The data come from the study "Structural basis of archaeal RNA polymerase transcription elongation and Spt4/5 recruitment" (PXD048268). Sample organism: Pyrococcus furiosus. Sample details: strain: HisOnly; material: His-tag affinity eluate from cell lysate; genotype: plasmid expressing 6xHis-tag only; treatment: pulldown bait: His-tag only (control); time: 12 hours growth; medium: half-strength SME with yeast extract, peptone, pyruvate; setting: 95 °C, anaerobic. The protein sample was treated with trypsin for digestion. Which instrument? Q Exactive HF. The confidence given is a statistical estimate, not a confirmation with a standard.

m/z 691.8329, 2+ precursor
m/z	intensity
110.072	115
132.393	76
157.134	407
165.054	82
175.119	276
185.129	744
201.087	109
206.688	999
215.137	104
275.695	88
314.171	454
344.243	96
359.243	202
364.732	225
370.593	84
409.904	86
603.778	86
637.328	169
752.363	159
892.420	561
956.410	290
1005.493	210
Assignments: y1 +R (175.119), y3 +IA (359.243), y5 +YD (637.328), y6 +D (752.363), y8 +GM[Oxidation] (956.410), b2 +LA (185.129), b3 +E (314.171), y8-CH4SO (892.420), y9-CH4SO (1005.493), a2 (157.134), AE internal (201.087)
Leading candidate: LAELGM[Oxidation]DYDIAR
ID confidence: 99%
Mods: oxidation on M6 | Monoisotopic mass: 1381.6548 Da | Mass error: -2.5 ppm | Matched intensity: 64% | Bonds covered: 7 of 11 | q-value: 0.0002 | Observed mass: 1381.651 Da